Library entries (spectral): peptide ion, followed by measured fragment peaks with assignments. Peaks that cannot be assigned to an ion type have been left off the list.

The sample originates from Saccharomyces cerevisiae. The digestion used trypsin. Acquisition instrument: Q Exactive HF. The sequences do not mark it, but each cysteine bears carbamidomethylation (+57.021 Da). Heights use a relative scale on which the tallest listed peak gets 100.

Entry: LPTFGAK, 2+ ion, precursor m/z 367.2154
- [70.07,100] <imm(P)>
- [74.06,3] <imm(T)>
- [84.08,25] <imm(K-NH3)>
- [86.10,80] <imm(L/I)>
- [120.08,12] <imm(F)>
- [129.10,29] <y1-H2O>
- [147.11,24] <y1>
- [171.11,16] <internal PT-CO>
- [181.10,11] <internal PT-H2O>
- [199.11,11] <internal PT>
- [205.10,6] <internal FG>
- [211.14,3] <b2>
- [218.15,11] <y2>
- [221.13,12] <internal TF-CO>
- [231.11,2] <internal TF-H2O>
- [249.12,7] <internal TF>
- [275.17,29] <y3>
- [288.13,2] <internal TFG-H2O>
- [306.14,12] <internal TFG>
- [310.67,11] <y6^2+>
- [328.17,4] <internal PTF-H2O>
- [346.18,1] <internal PTF>
- [377.18,2] <internal TFGA>
- [403.20,4] <internal PTFG>
- [422.24,22] <y4>
- [505.28,1] <y5-H2O>
- [523.29,18] <y5>
- [620.34,3] <y6>
Certainty: almost certain, 99%

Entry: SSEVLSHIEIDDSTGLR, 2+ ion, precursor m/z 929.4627
- [143.12,4] <internal GL-CO>
- [157.06,15] <b2-H2O>
- [171.11,5] <internal GL>
- [175.12,32] <y1>
- [183.11,4] <internal LS-H2O>
- [197.10,3] <internal SH-CO>
- [201.12,16] <internal LS>
- [215.14,5] <internal IE-CO>
- [223.16,17] <internal HI-CO>
- [225.10,31] <internal SH>
- [243.13,5] <internal IE>
- [251.15,7] <internal HI>
- [286.10,73] <b3-H2O>
- [304.11,71] <b3>
- [316.15,7] <internal SEV>
- [320.17,8] <internal LSH-H2O>
- [328.20,5] <y3-NH3>
- [338.18,27] <internal LSH>
- [345.22,4] <y3>
- [375.19,24] <a4>
- [380.19,4] <internal HIE>
- [385.17,7] <b4-H2O>
- [403.18,26] <b4>
- [467.23,7] <internal SHIE>
- [516.27,6] <b5>
- [533.30,90] <y5>
- [603.30,4] <b6>
- [648.33,67] <y6>
- [671.83,5] <y12^2+>
- [712.36,6] <a7>
- [722.34,29] <b7-H2O>
- [740.35,20] <b7>
- [763.36,29] <y7>
- [853.44,8] <b8>
- [876.44,43] <y8>
- [987.47,13] <y9-H2O>
- [1005.48,100] <y9>
- [1118.57,81] <y10>
- [1255.63,49] <y11>
- [1324.65,5] <y12-H2O>
- [1342.66,66] <y12>
- [1455.74,29] <y13>
Certainty: almost certain, 99%

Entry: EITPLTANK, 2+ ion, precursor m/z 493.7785
- [70.07,63] <imm(P)>
- [74.06,37] <imm(T)>
- [84.08,36] <imm(K-NH3)>
- [86.10,77] <imm(L/I)>
- [102.06,19] <a1>
- [129.10,58] <y1-H2O>
- [147.11,22] <y1>
- [173.09,8] <internal TA>
- [183.15,34] <internal PL-CO>
- [211.14,25] <internal PL>
- [215.14,100] <a2>
- [225.12,11] <b2-H2O>
- [243.13,11] <b2>
- [261.16,24] <y2>
- [294.18,12] <internal ITP-H2O>
- [312.19,16] <internal ITP>
- [322.19,11] <y6^2+>
- [326.17,16] <b3-H2O>
- [332.19,15] <y3>
- [413.24,2] <internal TPLT>
- [416.21,2] <y4-NH3>
- [433.24,34] <y4>
- [497.27,2] <internal PLTAN>
- [546.32,14] <y5>
- [643.38,19] <y6>
Certainty: almost certain, 99%